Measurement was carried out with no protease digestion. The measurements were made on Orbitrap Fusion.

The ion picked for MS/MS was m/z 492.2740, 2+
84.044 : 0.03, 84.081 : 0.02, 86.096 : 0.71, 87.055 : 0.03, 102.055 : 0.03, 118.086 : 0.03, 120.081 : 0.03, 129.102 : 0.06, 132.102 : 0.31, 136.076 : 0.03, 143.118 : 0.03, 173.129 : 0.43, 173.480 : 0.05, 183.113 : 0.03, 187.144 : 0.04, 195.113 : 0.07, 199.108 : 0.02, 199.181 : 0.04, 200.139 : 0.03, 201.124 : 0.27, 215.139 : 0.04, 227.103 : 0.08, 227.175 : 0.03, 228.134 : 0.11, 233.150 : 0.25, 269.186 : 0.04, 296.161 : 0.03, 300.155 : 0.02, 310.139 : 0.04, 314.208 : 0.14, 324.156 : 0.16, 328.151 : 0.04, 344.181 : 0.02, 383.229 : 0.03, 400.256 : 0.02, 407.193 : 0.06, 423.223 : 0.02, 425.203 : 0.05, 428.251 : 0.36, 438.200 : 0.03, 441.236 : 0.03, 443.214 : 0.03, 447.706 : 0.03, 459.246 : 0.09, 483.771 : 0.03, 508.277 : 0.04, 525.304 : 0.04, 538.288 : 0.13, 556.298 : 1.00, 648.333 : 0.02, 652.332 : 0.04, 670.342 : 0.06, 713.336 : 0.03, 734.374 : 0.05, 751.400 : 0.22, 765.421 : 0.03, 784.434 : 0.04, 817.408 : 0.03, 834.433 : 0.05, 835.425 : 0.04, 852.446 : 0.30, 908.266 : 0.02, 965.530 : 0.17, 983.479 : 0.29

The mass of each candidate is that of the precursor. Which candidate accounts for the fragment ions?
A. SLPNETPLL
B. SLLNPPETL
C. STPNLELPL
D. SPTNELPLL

B
b and y ions that find a matching peak: 3 for A, 11 for B, 2 for C and 2 for D.

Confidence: secure
Marked peaks:
ion	m/z
immonium E-H2O	84.044
immonium L/I	86.096
immonium N	87.055
immonium E	102.055
y1	132.102
a2	173.129
b2-H2O	183.113
int PP	195.113
int PE-CO	199.108
int LL-CO	199.181
int LN-CO	200.139
b2	201.124
y2-H2O	215.139
int PE	227.103
int LL	227.175
int LN	228.134
y2	233.150
int PET-H2O	310.139
b3	314.208
int PPE	324.156
int PET	328.151
y3-H2O	344.181
a4	400.256
int PPET	425.203
b4	428.251
int NPPE	438.200
y4-H2O	441.236
y4	459.246
b5-NH3	508.277
b5	525.304
y5-H2O	538.288
y5	556.298
y6-H2O	652.332
y6	670.342
b7-NH3	734.374
b7	751.400
y7-H2O	765.421
b8-H2O	834.433
b8-NH3	835.425
b8	852.446